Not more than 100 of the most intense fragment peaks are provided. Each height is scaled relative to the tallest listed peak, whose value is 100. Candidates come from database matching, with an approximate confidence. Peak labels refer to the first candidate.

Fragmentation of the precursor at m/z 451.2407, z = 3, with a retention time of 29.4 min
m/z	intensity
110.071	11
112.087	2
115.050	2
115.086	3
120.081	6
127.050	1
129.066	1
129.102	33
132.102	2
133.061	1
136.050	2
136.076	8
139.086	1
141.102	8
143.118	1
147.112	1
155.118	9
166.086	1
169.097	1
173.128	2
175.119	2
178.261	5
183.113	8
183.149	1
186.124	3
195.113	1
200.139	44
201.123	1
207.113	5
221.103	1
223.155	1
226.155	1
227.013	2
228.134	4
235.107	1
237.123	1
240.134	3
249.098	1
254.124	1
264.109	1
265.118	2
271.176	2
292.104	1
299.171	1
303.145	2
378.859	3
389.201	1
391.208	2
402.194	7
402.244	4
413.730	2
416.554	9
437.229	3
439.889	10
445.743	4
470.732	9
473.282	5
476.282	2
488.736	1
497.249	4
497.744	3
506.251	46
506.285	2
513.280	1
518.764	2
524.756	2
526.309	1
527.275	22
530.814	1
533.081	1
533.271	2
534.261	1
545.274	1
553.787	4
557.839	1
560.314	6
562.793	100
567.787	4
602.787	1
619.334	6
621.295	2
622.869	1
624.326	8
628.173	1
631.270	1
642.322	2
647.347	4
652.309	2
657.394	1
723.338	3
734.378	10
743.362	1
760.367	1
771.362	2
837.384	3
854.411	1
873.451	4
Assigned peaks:
m/z 112.087: imm R-NH3
m/z 132.102: y(1)
m/z 136.076: imm Y
m/z 200.139: a(2)
m/z 207.113: int. AY-CO
m/z 228.134: b(2)
m/z 235.107: int. AY
m/z 271.176: a(3)
m/z 299.171: b(3)
m/z 391.208: int. AYR
m/z 402.244: y(3)
m/z 437.229: y(8)-NH3 2+
m/z 445.743: y(8) 2+
m/z 473.282: y(4)
m/z 518.764: y(9)-NH3 2+
m/z 527.275: y(9) 2+
m/z 553.787: y(10)-H2O 2+
m/z 560.314: y(5)
m/z 562.793: y(10) 2+
m/z 619.334: y(11) 2+
m/z 647.347: y(6)
m/z 734.378: y(7)
m/z 873.451: y(8)-NH3
First choice: NIAYRSSSANRL (prob. 0.99)
Elemental formula: C56H94N20O19
Explained intensity: 48%
Cleavages seen: 10 of 11
Protein match: Cartilage acidic protein 1 (CRTAC1, Q9NQ79)
Protein positions: 365-376
Organism: Homo sapiens
Observed mass: 1350.700 Da

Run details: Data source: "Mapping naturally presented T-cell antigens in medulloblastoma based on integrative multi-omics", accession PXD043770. The specimen is from Homo sapiens. Conditions of this sample: material: brain tumor tissue; clinical group: medulloblastoma; extract: HLA class II immunoprecipitation (Tü39 and L243). The peptides were analyzed without enzymatic digestion. Instrument = Orbitrap Fusion Lumos; fragmentation = HCD.